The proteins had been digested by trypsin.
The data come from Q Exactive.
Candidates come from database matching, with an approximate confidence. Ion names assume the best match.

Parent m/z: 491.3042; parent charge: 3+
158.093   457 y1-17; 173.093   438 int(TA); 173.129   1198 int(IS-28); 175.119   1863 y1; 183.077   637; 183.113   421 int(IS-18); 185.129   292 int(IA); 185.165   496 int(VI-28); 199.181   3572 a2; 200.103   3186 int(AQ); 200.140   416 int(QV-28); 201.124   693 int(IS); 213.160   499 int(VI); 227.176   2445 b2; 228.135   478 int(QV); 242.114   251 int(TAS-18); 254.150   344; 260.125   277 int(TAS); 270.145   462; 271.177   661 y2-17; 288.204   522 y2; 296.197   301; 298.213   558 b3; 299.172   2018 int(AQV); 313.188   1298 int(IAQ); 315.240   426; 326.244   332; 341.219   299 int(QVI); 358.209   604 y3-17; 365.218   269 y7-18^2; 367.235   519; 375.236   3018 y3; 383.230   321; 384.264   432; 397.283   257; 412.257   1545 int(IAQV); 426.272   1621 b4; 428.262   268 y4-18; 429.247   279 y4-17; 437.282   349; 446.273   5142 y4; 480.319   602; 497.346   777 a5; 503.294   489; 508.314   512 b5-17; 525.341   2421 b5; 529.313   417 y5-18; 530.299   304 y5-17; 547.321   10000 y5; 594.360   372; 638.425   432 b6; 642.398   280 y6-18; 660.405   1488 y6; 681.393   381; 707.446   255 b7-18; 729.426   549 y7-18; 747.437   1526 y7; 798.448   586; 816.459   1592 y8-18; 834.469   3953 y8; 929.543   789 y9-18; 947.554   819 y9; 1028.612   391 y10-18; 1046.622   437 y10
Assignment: LIAQVISSITASLR (confidence 90%)
Molecular formula: C65H118N18O20 | Calculated monoisotopic mass: 1470.8770 Da | Error: +9.4 ppm | Intensity explained: 90% | Cleavages seen: 12 of 13 | Order not shown by the fragments: none